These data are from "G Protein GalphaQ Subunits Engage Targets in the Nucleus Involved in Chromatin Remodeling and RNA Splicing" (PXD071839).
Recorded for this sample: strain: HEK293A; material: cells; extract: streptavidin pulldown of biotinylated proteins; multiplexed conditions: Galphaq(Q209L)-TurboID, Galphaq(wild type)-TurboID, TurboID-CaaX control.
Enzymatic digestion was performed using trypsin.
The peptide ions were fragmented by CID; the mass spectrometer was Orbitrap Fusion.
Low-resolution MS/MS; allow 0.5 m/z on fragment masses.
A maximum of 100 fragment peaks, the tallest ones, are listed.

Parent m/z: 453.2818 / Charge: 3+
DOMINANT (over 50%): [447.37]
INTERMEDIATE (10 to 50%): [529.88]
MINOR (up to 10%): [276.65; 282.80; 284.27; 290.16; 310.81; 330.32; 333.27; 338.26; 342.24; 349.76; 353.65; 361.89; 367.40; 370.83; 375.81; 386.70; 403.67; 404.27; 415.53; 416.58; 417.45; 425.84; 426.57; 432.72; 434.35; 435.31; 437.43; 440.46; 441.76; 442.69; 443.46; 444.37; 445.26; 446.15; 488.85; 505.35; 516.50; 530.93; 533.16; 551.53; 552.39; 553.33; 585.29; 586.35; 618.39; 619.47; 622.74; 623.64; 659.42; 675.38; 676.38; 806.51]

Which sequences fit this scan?
(+304.21)-SLIGMTK(+304.21)
Reliability: 85%
Alternatives: n/a

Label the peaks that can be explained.
y2 552.39, y2^2 276.65, b3 618.39, b4 675.38, b5 806.51, b5^2 403.67, y4-H2O^2 361.89, p-H2O^3 447.37, y2 isotope 553.33, b3 isotope 619.47, b4 isotope 676.38

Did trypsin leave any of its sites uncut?
No missed sites.

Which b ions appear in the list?
b3, b4 and b5.

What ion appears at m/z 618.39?
m/z 618.39 is identified as b3, representing the first 3 residues (SLI), charge 1+.

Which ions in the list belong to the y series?
y2.